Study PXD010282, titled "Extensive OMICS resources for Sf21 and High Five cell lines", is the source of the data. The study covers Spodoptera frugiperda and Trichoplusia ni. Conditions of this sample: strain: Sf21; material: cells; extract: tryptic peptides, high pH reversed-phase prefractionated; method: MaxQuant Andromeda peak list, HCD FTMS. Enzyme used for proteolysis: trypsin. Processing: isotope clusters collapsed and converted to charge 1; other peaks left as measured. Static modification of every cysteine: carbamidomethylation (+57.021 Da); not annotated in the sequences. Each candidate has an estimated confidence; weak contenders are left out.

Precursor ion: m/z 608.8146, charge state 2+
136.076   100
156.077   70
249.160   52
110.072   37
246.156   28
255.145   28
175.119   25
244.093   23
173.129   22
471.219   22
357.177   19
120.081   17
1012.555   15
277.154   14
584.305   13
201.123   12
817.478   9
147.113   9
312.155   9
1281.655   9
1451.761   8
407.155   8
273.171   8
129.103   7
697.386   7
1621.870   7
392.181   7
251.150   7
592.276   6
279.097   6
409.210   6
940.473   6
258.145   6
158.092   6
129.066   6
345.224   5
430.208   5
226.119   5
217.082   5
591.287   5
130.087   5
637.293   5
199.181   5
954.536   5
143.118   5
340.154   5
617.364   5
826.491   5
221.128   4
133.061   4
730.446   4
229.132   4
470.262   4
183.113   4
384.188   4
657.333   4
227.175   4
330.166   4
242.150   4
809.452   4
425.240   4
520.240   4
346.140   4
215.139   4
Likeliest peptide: LYDQLISEVH (confidence 0.99)
Modifications: none
Matched intensity: 65%
Bonds covered: 8 of 9
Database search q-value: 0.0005
Measured neutral mass: 1215.615 Da
Stretches of unproven order: L1-Y2
Explained peaks:
y1 +H 156.077
y2 +V 255.145
y3 +E 384.188
y4 +S 471.219
y5 +I 584.305
y6 +L 697.386
y8 +DQ 940.473
b2 +LY 277.154
b3 +D 392.181
b4 +Q 520.240
a2 249.160
internal IS-CO 173.129
internal IS-H2O 183.113
internal LI-CO 199.181
internal IS 201.123
internal SE 217.082
internal LI 227.175
internal QL 242.150
internal DQ 244.093
internal YD 279.097
internal ISE-H2O 312.155
internal ISE 330.166
internal DQL 357.177
internal YDQ 407.155
internal DQLI 470.262
H immonium 110.072
Y immonium 136.076